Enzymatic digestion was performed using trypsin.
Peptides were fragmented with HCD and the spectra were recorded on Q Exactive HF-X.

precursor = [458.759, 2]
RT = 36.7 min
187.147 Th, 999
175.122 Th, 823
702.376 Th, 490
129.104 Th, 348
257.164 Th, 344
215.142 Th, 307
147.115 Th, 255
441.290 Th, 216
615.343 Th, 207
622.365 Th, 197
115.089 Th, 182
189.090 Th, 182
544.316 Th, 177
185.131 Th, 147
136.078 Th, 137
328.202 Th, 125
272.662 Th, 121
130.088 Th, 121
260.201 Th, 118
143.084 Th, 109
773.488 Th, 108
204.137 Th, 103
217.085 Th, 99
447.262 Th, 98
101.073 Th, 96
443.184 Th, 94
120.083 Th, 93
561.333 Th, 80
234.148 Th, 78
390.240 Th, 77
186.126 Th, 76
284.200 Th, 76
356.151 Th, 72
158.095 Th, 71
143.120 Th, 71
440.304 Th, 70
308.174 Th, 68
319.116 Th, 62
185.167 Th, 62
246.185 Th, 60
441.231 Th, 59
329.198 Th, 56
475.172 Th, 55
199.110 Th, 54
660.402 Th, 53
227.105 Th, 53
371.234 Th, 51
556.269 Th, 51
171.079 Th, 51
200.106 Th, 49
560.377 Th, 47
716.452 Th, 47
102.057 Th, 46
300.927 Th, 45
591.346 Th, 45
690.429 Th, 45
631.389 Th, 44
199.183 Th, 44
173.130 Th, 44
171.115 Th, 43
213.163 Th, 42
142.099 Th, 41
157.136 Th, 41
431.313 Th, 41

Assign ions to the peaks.
  147.115 y1 +K
  260.201 y2 +L
  615.343 y5 +PEE
  308.174 y5++
  702.376 y6 +S
  215.142 b2 +TL
  129.104 y1-H2O
  130.088 y1-NH3
  371.234 y3-H2O
  187.147 a2
  356.151 internal PEE
  443.184 internal SPEE
  102.057 E immonium

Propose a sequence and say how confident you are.
TLSPEELK
Conf.: very high, 99%
Competing matches: none in contention

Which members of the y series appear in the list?
y1, y2, y5 and y6.

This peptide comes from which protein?
Queuine tRNA-ribosyltransferase (tgt, A0A1D2LQ71, Brochothrix thermosphacta), residues 46 to 53.

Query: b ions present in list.
b2.